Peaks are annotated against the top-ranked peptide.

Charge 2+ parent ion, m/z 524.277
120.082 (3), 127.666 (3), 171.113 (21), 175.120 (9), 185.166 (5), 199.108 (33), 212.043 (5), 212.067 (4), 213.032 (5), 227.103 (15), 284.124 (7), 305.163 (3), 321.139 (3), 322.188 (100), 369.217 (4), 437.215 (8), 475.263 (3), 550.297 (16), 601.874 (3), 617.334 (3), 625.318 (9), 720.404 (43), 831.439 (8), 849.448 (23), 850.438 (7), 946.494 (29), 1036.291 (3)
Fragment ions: Imm-F at 120.082, a2 at 171.113, y1 at 175.120, b2 at 199.108, int. PE at 227.103, int. PEG at 284.124, y2-17 at 305.163, y2 at 322.188, y3 at 437.215, y4 at 550.297, int. PEGLLD at 625.318, y6 at 720.404, y7-18 at 831.439, y7 at 849.448, y8 at 946.494
Ranking: {"TPEGLLDFR": "99%"}
Calculated mass: 1046.5397 Da; Intensity explained: 87%; Bonds covered: 7 of 8; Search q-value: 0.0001; Source protein: Succinate dehydrogenase flavoprotein subunit (sdhA, P08065); Observed mass: 1046.539 Da; Residues whose order the peaks leave open: G4-L5

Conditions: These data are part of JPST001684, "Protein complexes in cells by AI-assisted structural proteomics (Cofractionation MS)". Taxonomy: Bacillus subtilis subsp. subtilis str. 168. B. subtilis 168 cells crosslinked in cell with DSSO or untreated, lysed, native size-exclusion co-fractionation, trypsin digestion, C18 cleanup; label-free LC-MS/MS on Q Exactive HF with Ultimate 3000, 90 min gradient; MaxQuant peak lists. Experimental condition: strain: 168. Protease: trypsin.